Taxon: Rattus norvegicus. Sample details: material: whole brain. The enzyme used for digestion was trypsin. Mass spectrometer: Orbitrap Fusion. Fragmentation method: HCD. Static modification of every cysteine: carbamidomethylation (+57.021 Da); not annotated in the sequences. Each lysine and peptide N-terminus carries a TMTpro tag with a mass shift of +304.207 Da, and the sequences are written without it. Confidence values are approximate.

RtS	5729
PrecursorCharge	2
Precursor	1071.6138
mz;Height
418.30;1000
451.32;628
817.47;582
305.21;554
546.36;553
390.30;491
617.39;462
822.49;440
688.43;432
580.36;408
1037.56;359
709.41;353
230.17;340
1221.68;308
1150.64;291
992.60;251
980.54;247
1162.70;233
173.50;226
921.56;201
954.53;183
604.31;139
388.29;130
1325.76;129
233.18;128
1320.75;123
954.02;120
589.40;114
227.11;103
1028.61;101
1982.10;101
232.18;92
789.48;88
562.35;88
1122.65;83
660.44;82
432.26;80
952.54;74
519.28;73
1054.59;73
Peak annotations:
y1: 451.32
y2: 580.36
y3: 709.41
y4: 822.49
y5: 921.56
y6: 992.60
y8: 1162.70
y9: 1325.76
b1: 418.30
b2: 546.36
b3: 617.39
b4: 688.43
b5: 817.47
b6: 980.54
b7: 1037.56
b8: 1150.64
b9: 1221.68
b10: 1320.75
y2-H2O: 562.35
a1: 390.30
a3: 589.40
a4: 660.44
a5: 789.48
a6: 952.54
a8: 1122.65
cleaved tag: 305.21
Putative peptide: IQAAEYGLAVLEEK (confident, 99%)
Chemical formula: C85[13C]14H162N18[15N]4O29
Mass error: -4.6 ppm
Intensity explained: 82%
Bonds covered: 13 of 13
From protein: Bicaudal D homolog 2 (Drosophila) (Bicd2, Q496Z1)
Neutral mass: 2141.213 Da
Order not fixed by the main ion series: none